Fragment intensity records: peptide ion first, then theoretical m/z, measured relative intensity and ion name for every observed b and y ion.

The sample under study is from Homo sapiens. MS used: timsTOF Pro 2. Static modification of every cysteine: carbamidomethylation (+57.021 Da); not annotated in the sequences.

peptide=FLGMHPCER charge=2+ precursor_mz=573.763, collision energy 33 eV
(999.450 66) = y8
(972.407 34) = b8
(886.366 527) = y7
(843.364 73) = b7
(829.344 85) = y6
(698.304 209) = y5
(683.333 52) = b6
(586.281 122) = b5
(561.245 1000) = y4
(464.192 95) = y3
(449.222 30) = b4
(318.181 193) = b3
(304.162 79) = y2
(261.160 113) = b2

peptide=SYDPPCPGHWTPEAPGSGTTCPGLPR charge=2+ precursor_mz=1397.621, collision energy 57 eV
(1399.663 416) = y14
(1298.526 779) = b11
(1199.584 637) = y12
(1011.399 584) = b9
(699.361 1000) = y6
(539.330 805) = y5

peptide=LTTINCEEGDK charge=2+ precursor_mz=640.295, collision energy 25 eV
(1166.499 142) = y10
(1065.452 391) = y9
(964.404 674) = y8
(961.430 556) = b8
(851.320 941) = y7
(832.387 260) = b7
(577.246 692) = y5
(429.271 1000) = b4

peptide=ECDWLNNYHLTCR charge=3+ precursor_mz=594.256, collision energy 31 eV
(963.447 406) = y7
(686.340 812) = y5
(595.790 1000) = y9++
(549.281 988) = y4
(539.248 994) = y8++
(482.227 673) = y7++
(436.197 715) = y3
(425.205 764) = y6++

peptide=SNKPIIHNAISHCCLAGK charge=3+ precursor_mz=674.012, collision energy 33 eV
(1116.529 270) = y10
(975.537 274) = b9
(932.408 293) = y8
(909.977 246) = y16++
(908.951 442) = b16++
(845.929 730) = y15++
(845.376 84) = y7
(790.457 386) = b7
(740.861 860) = y13++
(708.317 233) = y6
(615.790 535) = y11++
(544.814 428) = b10++
(466.707 702) = y8++
(427.230 563) = b4
(423.191 1000) = y7++
(395.732 726) = b7++

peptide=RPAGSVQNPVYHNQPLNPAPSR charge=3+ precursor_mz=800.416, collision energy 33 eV
(1393.697 224) = y12
(1230.634 388) = y11
(1169.606 269) = b11
(1093.575 400) = y10
(1006.543 396) = b10
(979.532 265) = y9
(936.977 531) = b17++
(879.955 380) = b16++
(851.473 698) = y8
(810.422 453) = b8
(795.413 686) = y14++
(774.887 935) = b14++
(754.421 245) = y7
(710.858 535) = b13++
(697.352 367) = y12++
(696.379 261) = b7
(615.821 416) = y11++
(585.307 510) = b11++
(568.320 735) = b6
(527.294 710) = y5
(503.775 1000) = b10++
(469.252 347) = b5
(454.241 433) = b9++
(430.241 694) = y4
(405.714 196) = b8++

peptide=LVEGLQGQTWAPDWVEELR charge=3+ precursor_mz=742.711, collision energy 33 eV
(1401.680 44) = y11
(1114.553 325) = y9
(1112.573 265) = b10
(1043.516 719) = y8
(946.463 209) = y7
(926.494 205) = b9
(831.436 96) = y6
(825.446 474) = b8
(645.357 357) = y5
(640.366 325) = b6
(557.780 450) = y9++
(546.288 855) = y4
(522.261 1000) = y8++
(512.308 249) = b5

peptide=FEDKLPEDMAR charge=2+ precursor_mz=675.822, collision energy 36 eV
(1203.567 292) = y10
(1074.525 337) = y9
(959.498 233) = y8
(831.403 916) = y7
(718.319 1000) = y6
(633.324 436) = b5
(621.266 921) = y5
(520.240 589) = b4
(392.145 931) = b3

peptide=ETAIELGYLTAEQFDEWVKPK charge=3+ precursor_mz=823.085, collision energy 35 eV
(1477.732 83) = y12
(1305.647 191) = y10
(1176.605 166) = y9
(1169.602 284) = y20++
(1119.078 234) = y19++
(1083.560 231) = y18++
(1048.546 168) = y8
(1027.017 540) = y17++
(990.514 143) = b9
(962.496 1000) = y16++
(905.954 367) = y15++
(901.478 121) = y7
(877.443 191) = y14++
(877.430 302) = b8
(795.912 322) = y13++
(786.451 276) = y6
(739.370 656) = y12++
(714.367 171) = b7
(688.846 302) = y11++
(657.408 188) = y5
(657.345 352) = b6
(653.327 241) = y10++
(544.261 334) = b5
(415.219 266) = b4
(302.135 432) = b3
(244.166 505) = y2